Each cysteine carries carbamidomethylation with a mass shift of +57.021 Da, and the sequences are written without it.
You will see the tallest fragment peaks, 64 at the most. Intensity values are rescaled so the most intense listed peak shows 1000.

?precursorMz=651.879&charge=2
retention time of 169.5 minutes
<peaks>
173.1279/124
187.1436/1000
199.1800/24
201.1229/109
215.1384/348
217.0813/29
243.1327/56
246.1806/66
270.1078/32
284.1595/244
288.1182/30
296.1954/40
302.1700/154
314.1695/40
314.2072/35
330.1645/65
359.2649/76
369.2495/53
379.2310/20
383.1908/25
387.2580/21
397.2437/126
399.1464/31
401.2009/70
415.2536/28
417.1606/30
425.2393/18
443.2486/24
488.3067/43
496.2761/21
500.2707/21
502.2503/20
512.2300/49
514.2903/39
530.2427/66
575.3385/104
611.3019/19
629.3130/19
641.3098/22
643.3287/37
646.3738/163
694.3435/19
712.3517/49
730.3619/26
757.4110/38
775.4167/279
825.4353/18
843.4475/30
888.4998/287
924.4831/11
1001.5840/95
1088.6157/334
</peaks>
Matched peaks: {"y2": 246.1806, "y3": 359.2649, "y4": 488.3067, "y5": 575.3385, "y6": 646.3738, "y7": 775.4167, "y8": 888.4998, "y9": 1001.5840, "y10": 1088.6157, "b2": 215.1384, "b3": 302.1700, "b4": 415.2536, "y7-H2O": 757.4110, "b3-H2O": 284.1595, "b4-H2O": 397.2437, "a2": 187.1436, "a4": 387.2580, "int(LS-CO)": 173.1279, "int(LS)": 201.1229, "int(SE)": 217.0813, "int(LE)": 243.1327, "int(EAS-H2O)": 270.1078, "int(EAS)": 288.1182, "int(LSL-H2O)": 296.1954, "int(LEA)": 314.1695, "int(LSL)": 314.2072, "int(SEL)": 330.1645, "int(LEAS)": 401.2009, "int(EASE)": 417.1606, "int(SLLE)": 443.2486}
Hits:
#1 TLSLLEASELVK (very high)
Mods: none
Calculated mass: 1301.7442 Da
Matched intensity: 87%
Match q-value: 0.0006
Observed mass: 1301.743 Da
Stretches of unproven order: T1-L2, V11-K12

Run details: The protease here was trypsin. Spectrometer: Q Exactive HF.